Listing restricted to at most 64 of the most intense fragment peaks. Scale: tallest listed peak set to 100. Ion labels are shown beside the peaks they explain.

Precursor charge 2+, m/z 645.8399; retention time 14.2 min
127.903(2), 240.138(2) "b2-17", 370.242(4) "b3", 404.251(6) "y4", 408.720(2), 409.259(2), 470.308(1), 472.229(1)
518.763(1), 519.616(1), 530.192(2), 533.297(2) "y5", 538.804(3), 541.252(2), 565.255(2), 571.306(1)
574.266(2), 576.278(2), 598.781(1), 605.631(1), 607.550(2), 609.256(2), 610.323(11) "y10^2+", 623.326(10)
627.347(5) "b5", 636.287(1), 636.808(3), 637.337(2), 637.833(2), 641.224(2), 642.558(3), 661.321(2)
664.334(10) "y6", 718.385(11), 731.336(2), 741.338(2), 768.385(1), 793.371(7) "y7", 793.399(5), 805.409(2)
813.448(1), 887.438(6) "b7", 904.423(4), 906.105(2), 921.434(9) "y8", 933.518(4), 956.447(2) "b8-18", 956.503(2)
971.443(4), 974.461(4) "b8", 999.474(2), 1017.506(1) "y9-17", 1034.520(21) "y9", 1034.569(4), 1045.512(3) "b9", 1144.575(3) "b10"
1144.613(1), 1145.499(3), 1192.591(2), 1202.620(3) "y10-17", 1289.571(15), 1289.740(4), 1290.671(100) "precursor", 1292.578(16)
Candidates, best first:
1) AK(+57.02)LQEMESAVK, 50%
2) (+57.02)-AKLQEMESAVK, 20%
The fragments leave the site open.

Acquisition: Sample source (organism): Mus musculus. The protease here was trypsin. Acquired on Q Exactive HF with CID.